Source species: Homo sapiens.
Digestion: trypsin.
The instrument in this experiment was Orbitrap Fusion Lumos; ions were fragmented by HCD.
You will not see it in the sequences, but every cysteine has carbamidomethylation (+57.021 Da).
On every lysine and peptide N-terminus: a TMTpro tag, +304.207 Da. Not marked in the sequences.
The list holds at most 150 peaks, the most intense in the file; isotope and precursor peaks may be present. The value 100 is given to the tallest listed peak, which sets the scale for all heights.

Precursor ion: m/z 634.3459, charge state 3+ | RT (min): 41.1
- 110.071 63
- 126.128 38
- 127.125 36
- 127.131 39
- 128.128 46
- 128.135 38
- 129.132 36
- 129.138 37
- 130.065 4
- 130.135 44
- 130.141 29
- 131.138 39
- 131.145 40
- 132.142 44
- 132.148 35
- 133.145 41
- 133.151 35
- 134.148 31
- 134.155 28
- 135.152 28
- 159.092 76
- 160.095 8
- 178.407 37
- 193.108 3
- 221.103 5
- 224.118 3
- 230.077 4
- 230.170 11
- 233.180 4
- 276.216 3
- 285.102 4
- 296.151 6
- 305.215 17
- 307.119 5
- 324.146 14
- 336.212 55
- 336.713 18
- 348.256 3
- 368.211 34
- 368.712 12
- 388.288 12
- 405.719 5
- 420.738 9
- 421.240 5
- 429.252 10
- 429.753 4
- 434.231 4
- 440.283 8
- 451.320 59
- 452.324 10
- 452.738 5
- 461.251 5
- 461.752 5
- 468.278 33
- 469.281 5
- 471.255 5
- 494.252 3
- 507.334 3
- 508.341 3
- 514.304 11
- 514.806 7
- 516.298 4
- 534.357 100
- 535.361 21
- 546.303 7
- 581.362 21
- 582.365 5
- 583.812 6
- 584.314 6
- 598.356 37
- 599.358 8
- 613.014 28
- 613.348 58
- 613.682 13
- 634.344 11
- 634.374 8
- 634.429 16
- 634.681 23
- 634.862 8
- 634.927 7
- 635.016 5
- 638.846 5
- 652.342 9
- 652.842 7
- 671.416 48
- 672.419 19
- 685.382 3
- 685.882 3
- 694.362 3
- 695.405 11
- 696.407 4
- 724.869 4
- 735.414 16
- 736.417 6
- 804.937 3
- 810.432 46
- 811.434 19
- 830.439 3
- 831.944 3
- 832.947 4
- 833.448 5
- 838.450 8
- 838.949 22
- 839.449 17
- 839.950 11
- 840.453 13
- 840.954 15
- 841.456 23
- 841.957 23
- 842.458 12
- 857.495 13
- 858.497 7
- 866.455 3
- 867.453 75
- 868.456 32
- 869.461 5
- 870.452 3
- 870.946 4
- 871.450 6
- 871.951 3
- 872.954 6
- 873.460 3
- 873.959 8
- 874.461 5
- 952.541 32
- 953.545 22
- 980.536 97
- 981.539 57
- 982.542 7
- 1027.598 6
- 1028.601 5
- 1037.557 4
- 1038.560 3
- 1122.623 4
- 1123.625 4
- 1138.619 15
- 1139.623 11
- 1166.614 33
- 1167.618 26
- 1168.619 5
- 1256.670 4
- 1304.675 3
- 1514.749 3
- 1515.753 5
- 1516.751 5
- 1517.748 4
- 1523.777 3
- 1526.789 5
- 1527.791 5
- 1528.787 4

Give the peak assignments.
  451.320 y1
  598.356 y2
  735.414 y3
  368.211 y3++
  461.251 y4++
  546.303 y6++
  468.278 b1
  581.362 b2
  695.405 b3
  810.432 b4
  867.453 b5
  980.536 b6
  1166.614 b7
  652.342 b8++
  534.357 y2-CH4SO
  671.416 y3-CH4SO
  336.212 y3-CH4SO++
  857.495 y4-CH4SO
  429.252 y4-CH4SO++
  452.738 y4-NH3++
  1027.598 y6-CH4SO
  514.304 y6-CH4SO++
  1256.670 y8-CH4SO
  440.283 a1
  952.541 a6
  1138.619 a7
  613.014 parent-CH4SO+++
  634.344 parent+++
  230.077 internal ND
  285.102 internal HM[Oxidation]
  296.151 internal WH-CO
  324.146 internal WH
  494.252 internal GLWH
  110.071 Imm-H
  159.092 Imm-W
  305.215 intact tag
  126.128 tag reporter
  127.125 tag reporter
  127.131 tag reporter
  128.128 tag reporter
  128.135 tag reporter
  129.132 tag reporter
  129.138 tag reporter
  130.135 tag reporter
  130.141 tag reporter
  131.138 tag reporter
  131.145 tag reporter
  132.142 tag reporter
  132.148 tag reporter
  133.145 tag reporter
  133.151 tag reporter
  134.148 tag reporter
  134.155 tag reporter
  135.152 tag reporter
  160.095 Imm-W M+1
  336.713 y3-CH4SO++ M+1
  368.712 y3++ M+1
  429.753 y4-CH4SO++ M+1
  452.324 y1 M+1
  461.752 y4++ M+1
  469.281 b1 M+1
  514.806 y6-CH4SO++ M+1
  535.361 y2-CH4SO M+1
  582.365 b2 M+1
  599.358 y2 M+1
  613.348 parent-CH4SO+++ M+1
  613.682 parent-CH4SO+++ M+2
  634.681 parent+++ M+1
  635.016 parent+++ M+2
  652.842 b8++ M+1
  672.419 y3-CH4SO M+1
  696.407 b3 M+1
  736.417 y3 M+1
  811.434 b4 M+1
  858.497 y4-CH4SO M+1
  868.456 b5 M+1
  869.461 b5 M+2
  953.545 a6 M+1
  981.539 b6 M+1
  982.542 b6 M+2
  1028.601 y6-CH4SO M+1
  1139.623 a7 M+1
  1167.618 b7 M+1
  1168.619 b7 M+2

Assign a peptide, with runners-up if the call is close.
  YLNDGLWHM[Oxidation]K, firm

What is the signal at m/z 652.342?
m/z 652.342 is b8++: the first 8 residues (YLNDGLWH), charge 2+.